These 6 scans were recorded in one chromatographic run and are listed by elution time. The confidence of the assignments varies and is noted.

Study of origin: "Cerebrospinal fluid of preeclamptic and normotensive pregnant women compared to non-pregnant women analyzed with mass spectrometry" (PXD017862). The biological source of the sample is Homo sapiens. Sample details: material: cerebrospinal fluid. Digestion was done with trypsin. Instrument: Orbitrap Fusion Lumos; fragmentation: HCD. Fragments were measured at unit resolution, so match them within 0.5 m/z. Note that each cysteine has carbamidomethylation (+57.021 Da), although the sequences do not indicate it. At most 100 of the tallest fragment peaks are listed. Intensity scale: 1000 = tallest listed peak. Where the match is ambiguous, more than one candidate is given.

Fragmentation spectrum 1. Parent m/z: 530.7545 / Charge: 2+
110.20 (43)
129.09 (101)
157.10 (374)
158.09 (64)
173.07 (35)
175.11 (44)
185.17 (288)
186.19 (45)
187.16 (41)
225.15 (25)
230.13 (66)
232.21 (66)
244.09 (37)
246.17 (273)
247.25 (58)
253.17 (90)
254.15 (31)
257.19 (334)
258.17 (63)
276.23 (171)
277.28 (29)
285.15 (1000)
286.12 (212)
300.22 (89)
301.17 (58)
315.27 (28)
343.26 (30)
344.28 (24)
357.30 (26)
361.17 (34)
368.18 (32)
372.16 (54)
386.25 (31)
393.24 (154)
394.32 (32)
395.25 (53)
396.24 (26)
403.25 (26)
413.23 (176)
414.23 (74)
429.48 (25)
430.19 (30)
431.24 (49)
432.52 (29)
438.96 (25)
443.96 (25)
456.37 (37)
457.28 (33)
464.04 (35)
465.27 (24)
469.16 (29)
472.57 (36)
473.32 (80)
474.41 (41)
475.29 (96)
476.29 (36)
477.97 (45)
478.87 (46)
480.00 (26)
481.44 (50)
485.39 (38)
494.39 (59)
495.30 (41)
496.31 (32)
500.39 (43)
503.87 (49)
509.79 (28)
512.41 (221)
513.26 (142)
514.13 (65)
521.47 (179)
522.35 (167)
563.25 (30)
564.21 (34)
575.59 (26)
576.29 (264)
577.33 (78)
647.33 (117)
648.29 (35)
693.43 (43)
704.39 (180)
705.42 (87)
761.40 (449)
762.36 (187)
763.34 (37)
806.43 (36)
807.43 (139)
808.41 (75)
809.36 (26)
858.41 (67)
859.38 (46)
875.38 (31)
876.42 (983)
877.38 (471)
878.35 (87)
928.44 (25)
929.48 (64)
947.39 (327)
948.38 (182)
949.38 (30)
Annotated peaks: y1 +R (175.11), y2 +G (232.21), y3 +Q[Deamidated] (361.17), y4 +N (475.29), y5 +T (576.29), y6 +A (647.33), y7 +G (704.39), y8 +G (761.40), y9 +D (876.42), y10 +A (947.39), b2 +LA (185.17), b3 +D (300.22), b4 +G (357.30), y10-H2O (929.48), a2 or y1-H2O (157.10), y4 isotope (476.29), y5 isotope (577.33), y6 isotope (648.29), y7 isotope (705.42), y8 isotope (762.36), y9 isotope (877.38), y10 isotope (948.38)
Best match: LADGGATNQ[Deamidated]GR
Est. probability: 95%
Elemental formula: C41H69N15O18
Organism: Homo sapiens

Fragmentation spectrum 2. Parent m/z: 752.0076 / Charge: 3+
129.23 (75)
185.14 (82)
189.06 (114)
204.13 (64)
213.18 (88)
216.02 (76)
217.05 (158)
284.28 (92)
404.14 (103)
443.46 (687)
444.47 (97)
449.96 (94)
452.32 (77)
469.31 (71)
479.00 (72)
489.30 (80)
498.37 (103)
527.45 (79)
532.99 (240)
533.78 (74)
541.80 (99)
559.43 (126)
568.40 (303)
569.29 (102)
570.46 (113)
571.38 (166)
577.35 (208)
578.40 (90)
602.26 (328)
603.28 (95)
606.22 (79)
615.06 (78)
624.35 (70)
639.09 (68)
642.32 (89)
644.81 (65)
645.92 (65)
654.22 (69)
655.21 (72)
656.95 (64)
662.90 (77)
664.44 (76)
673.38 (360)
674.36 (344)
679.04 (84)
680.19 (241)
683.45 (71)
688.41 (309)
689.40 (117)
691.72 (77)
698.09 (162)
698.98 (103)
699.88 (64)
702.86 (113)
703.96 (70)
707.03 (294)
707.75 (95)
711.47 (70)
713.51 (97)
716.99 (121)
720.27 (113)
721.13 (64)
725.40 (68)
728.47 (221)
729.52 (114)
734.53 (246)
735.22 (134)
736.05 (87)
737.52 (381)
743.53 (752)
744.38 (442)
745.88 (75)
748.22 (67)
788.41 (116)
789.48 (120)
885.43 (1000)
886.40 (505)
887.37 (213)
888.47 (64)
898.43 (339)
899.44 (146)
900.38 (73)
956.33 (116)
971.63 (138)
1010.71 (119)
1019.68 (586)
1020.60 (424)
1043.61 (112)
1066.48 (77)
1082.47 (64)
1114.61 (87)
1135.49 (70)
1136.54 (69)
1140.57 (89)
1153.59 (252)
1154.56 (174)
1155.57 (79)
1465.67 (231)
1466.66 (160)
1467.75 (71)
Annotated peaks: y3 +CPK (404.14), y5 +PT (602.26), y6 +A (673.38), y7 +D (788.41), y8 +P (885.43), y8^2 (443.46), y9 +A (956.33), y9^2 (479.00), y10 +S (1043.61), y11 +P (1140.57), y13^2 +ES (679.04), y14^2 +E (743.53), y19^2 (1019.68), y19^3 (680.19), b2 +SQ[Deamidated] (217.05), b8 (898.43), b8^2 (449.96), b10 +ES (1114.61), y1-H2O (129.23), a2 (189.06), y5 isotope (603.28), y8 isotope (886.40), b8 isotope (899.44)
Best match: SQ[Deamidated]PPEKTEESPSAPDAPTCPK
Est. probability: 95%
Elemental formula: C94H148N24O38S
Organism: Homo sapiens

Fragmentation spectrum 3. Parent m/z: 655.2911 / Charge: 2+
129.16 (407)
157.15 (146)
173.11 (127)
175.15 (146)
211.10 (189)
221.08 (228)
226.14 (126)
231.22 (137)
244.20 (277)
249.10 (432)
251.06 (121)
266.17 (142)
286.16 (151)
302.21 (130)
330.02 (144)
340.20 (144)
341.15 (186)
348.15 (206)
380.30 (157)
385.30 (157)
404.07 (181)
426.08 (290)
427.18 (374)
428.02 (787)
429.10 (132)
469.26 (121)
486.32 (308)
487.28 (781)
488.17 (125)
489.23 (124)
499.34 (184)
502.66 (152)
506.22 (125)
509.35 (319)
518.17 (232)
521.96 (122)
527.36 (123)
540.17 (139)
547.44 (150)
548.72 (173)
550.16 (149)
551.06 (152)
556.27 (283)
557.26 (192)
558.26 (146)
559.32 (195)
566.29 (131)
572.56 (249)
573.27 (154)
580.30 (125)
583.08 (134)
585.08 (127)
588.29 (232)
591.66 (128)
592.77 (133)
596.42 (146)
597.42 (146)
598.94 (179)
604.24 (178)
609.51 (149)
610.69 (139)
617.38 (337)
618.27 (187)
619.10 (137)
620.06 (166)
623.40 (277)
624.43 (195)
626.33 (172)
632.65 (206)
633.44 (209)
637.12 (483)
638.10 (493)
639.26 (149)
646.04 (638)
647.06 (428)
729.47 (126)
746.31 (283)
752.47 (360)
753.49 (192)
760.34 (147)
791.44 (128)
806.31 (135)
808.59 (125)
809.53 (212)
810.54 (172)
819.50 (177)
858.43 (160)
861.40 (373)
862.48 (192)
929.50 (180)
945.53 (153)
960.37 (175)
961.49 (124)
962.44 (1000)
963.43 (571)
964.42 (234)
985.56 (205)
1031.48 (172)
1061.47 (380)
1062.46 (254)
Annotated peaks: y2 +PK (244.20), y3 +C (404.07), y4 +N (518.17), y5 +V (617.38), y6 +Q[Deamidated] (746.31), y7 +D (861.40), y8 +T (962.44), y9 +V (1061.47), b2 +M[Oxidation]T (249.10), b3 +V (348.15), y1-H2O (129.16), y2-H2O (226.14), a2 (221.08), prec-H2O^2 (646.04), y7 isotope (862.48), y8 isotope (963.43), y9 isotope (1062.46)
Best match: M[Oxidation]TVTDQ[Deamidated]VNCPK
Est. probability: 90%
Could also be: M[Oxidation]TVTDQVN[Deamidated]CPK (prob. 5%)
Elemental formula: C52H88N14O21S2
Organism: Homo sapiens

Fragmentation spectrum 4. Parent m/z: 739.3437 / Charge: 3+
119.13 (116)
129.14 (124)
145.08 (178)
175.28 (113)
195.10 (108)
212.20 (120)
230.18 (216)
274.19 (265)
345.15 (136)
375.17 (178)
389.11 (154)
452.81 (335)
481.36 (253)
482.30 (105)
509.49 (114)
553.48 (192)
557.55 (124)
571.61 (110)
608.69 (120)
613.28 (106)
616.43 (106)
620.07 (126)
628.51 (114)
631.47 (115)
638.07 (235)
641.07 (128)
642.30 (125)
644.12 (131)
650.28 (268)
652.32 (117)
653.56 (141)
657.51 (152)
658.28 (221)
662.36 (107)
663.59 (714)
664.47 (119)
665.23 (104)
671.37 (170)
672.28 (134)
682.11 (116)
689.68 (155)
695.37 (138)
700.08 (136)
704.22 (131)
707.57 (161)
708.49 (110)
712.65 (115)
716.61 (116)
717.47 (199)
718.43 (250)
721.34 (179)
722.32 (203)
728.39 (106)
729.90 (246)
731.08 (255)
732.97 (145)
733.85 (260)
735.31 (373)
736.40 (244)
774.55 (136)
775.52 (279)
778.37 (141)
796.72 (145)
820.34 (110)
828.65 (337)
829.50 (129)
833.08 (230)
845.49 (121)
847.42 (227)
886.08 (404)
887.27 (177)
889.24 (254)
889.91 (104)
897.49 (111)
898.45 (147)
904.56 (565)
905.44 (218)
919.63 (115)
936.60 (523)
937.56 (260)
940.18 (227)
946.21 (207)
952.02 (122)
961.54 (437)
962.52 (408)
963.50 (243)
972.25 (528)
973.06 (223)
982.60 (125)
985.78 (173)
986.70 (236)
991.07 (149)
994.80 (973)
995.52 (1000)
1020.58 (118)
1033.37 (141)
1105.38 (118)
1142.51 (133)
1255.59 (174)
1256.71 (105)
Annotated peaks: y6 (735.31), y8 +PE (961.54), y11^2 +Q[Deamidated]AL (638.07), y15^2 (828.65), y16^2 +D (886.08), y17^2 +T (936.60), y18^2 +A (972.25), b2 +SG (145.08), b3 +E (274.19), b9 (845.49), b12 +PQ[Deamidated]A (1142.51), b13 +L (1255.59), b13^2 (628.51), y7-NH3 (847.42), b8-H2O (671.37), b13 isotope (1256.71)
Best match: SGEATDGARPQ[Deamidated]ALPEPM[Oxidation]QESK
Est. probability: 90%
Elemental formula: C90H146N26O37S
Organism: Homo sapiens

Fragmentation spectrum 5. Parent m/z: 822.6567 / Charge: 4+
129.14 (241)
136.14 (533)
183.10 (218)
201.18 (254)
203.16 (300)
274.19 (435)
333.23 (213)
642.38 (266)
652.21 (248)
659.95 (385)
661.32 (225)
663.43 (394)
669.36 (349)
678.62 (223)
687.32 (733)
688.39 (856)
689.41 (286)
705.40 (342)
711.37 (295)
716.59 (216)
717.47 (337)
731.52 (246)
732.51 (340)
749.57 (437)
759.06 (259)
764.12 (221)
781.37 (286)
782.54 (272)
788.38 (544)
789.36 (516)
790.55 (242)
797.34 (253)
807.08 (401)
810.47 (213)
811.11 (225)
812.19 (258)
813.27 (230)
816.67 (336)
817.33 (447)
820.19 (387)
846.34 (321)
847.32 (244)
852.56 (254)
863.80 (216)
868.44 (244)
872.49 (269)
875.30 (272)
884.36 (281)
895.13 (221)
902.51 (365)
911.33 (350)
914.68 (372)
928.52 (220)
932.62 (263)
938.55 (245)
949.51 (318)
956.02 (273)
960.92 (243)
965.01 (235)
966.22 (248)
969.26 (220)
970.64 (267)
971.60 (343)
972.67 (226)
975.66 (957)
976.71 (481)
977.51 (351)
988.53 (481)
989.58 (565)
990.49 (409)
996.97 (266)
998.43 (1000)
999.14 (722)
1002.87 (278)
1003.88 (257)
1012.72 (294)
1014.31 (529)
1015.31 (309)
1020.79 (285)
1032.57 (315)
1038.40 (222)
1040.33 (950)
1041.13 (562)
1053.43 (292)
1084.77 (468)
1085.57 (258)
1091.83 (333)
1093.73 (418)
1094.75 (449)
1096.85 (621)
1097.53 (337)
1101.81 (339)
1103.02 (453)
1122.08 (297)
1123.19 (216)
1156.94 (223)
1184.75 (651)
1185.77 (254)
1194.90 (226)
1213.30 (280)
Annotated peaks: y2 +WK (333.23), y5 +PEQ (687.32), y6 +T (788.38), y8 +SL (988.53), y9 +L (1101.81), y15^2 (872.49), y19^2 (1094.75), b2 +AG (129.14), b19^2 (969.26), b20^2 +S (1012.72), y7-NH3 (884.36), b7-H2O (642.38), imm(Y) (136.14)
Best match: AGVETTTPSKQSN[Deamidated]NKYAASSYLSLTPEQWK
Est. probability: 30%
Could also be: AGVETTTPSKQSNN[Deamidated]KYAASSYLSLTPEQWK (prob. 25%); AGVETTTPSKQSNNKYAASSYLSLTPEQ[Deamidated]WK (prob. 15%); AGVETTTPSKQ[Deamidated]SNNKYAASSYLSLTPEQWK (prob. 15%)

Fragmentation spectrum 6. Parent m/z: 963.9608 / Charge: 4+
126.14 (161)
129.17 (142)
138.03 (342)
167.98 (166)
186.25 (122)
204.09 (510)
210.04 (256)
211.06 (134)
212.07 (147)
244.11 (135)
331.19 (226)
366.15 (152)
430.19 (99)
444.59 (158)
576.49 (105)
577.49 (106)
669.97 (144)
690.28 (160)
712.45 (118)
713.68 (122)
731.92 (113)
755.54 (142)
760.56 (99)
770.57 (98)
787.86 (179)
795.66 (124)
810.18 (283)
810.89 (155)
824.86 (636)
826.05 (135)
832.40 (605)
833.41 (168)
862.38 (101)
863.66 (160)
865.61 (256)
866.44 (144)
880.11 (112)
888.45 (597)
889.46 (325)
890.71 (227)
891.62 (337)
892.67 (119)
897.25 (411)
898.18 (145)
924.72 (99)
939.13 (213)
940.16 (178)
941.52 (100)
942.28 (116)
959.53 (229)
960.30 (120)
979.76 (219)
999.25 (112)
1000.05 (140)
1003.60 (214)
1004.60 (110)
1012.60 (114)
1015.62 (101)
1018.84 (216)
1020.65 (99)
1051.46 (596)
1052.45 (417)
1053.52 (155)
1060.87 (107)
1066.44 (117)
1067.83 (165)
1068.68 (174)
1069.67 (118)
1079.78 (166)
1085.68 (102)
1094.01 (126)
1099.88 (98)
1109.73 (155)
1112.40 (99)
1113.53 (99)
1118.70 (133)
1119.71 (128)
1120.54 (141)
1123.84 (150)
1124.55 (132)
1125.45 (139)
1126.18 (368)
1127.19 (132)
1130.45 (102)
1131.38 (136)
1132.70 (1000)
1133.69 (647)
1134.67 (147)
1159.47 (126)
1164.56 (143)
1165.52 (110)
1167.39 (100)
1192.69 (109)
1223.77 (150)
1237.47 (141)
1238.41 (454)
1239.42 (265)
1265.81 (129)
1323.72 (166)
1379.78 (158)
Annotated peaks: y2 +GK (204.09), y8 (888.45), y9 +Y (1051.46), y10 +I (1164.56), y12 +NT (1379.78), b10 (1130.45), b13^2 +KGF (731.92), b14^2 +G (760.56), b16^2 +PI (865.61), b17^2 +F (939.13), b18^2 +E (1003.60), b20^2 +EQ[Deamidated] (1132.70), b22^2 +PI (1237.47), b24^3 +NT (897.25), b10-H2O (1112.40), a1 or y1-H2O (129.17), y8 isotope (889.46), y9 isotope (1052.45), y10 isotope (1165.52)
Best match: RYGHGVSEEDKGFGPIFEEQ[Deamidated]PINTIYPEESLEGK
Est. probability: 85%
Could also be: none of these (prob. 15%)
Elemental formula: C172H254N42O59
Organism: Homo sapiens